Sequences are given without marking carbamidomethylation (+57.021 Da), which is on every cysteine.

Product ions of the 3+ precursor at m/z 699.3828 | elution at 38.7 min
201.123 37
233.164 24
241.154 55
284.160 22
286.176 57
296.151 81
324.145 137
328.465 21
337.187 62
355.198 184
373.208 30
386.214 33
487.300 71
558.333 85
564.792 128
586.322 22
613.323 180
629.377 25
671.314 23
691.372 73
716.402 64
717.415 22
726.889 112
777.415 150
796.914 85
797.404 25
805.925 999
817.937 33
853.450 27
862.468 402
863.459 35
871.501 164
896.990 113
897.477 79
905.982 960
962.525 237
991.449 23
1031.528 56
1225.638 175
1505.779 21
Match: TAISLGTARPPPSMSAAGLAAR
Confidence in the match: very strong, 99%
Formula: C89H154N28O28S; Theoretical neutral mass: 2095.1208 Da; Cleavages seen: 14 of 21; From protein: Serine/arginine repetitive matrix protein 2 (SRRM2, Q9UQ35); Residues: 2186-2207; Taxon: Homo sapiens; Order not shown by the fragments: T1-A2, P12-M14, G18-R22
Annotation:
int. IS 201.123
b3 286.176
b4-H2O 355.198
b4 373.208
int. GTAR 386.214
y5 487.300
y6 558.333
y12++ 564.792
y13++ 613.323
y7 629.377
y14++ 691.372
y8 716.402
y15++ 726.889
y16++ 777.415
b17-NH3++ 796.914
y17-NH3++ 797.404
y17++ 805.925
y18++ 862.468
b9 871.501
y19-NH3++ 897.477
y19++ 905.982
y20++ 962.525
y11 1031.528
y13 1225.638

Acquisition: Material from Homo sapiens was analysed. Conditions of this sample: run type: fraction series; material: cell lysate tryptic digest; method: 2D SCX-RP UHPLC-MS/MS, short gradients; fraction: SCX 500 mM salt step. How were the ions fragmented? By HCD.